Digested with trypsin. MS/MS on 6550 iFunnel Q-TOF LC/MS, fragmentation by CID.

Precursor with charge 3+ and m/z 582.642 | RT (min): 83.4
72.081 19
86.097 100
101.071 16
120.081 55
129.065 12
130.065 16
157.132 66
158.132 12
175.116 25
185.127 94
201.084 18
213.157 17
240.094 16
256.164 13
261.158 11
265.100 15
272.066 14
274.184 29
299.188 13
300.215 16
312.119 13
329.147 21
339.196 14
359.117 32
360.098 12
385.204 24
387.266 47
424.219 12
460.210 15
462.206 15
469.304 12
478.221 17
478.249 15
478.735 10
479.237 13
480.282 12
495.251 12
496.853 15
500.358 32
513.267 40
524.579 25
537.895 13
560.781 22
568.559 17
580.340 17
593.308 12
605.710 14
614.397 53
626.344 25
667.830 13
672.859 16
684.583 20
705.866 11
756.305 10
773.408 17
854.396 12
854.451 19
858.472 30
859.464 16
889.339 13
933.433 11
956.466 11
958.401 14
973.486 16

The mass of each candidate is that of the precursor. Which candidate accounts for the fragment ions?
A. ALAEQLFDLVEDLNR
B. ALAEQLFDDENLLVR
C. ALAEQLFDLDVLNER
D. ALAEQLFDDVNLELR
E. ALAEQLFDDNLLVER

ALAEQLFDDENLLVR, choice B. Matched b and y ions: 10 for A, 14 for B, 10 for C, 10 for D and 10 for E.

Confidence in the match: 99%
Interpreted peaks:
* 175.116 = y1
* 274.184 = y2
* 387.266 = y3
* 500.358 = y4
* 614.397 = y5
* 858.472 = y7
* 973.486 = y8
* 560.781 = y9^2
* 185.127 = b2
* 256.164 = b3
* 385.204 = b4
* 513.267 = b5
* 626.344 = b6
* 773.408 = b7
* 299.188 = y5-17^2
* 956.466 = y8-17
* 478.249 = y8-18^2
* 478.735 = y8-17^2
* 495.251 = b5-18
* 157.132 = a2
* 201.084 = internal AE
* 213.157 = internal LV
* 261.158 = internal LF
* 359.117 = internal DEN
* 360.098 = internal DDE
* 72.081 = imm(V)
* 86.097 = imm(L/I)
* 101.071 = imm(Q)
* 120.081 = imm(F)